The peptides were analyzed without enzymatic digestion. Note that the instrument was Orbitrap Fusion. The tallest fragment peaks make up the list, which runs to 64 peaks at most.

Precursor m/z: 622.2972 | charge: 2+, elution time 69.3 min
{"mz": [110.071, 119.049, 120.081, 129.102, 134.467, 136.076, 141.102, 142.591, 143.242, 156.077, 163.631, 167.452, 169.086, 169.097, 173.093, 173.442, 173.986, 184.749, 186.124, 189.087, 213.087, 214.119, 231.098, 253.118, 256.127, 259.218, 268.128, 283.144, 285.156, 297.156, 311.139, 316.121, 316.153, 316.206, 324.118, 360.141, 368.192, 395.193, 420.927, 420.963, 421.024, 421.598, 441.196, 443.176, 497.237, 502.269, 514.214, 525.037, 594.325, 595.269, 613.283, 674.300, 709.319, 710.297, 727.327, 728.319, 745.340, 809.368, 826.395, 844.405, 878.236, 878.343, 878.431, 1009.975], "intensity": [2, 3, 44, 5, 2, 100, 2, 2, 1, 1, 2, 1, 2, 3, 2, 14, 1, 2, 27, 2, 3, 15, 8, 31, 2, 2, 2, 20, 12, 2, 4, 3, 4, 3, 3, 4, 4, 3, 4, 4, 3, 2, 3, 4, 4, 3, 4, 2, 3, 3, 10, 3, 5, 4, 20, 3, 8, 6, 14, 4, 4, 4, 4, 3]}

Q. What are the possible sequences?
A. {"NVATEETVFYA": "99%"}

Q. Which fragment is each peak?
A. y2 +YA 253.118, b2 +NV 214.119, b3 +A 285.156, b7 745.340, b8 +V 844.405, b3-NH3 268.128, b4-H2O 368.192, b5-H2O 497.237, b7-H2O 727.327, b8-H2O 826.395, a2 186.124, AT internal 173.093, TE-H2O internal 213.087, TE internal 231.098, FY-CO internal 283.144, FY internal 311.139, TEE internal 360.141, F immonium 120.081, Y immonium 136.076

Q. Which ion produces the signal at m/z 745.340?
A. The ion at m/z 745.340 is b7, corresponding to the first 7 residues (NVATEET), charge 1+.

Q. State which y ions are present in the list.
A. y2.

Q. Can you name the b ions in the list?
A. b2, b3, b7 and b8.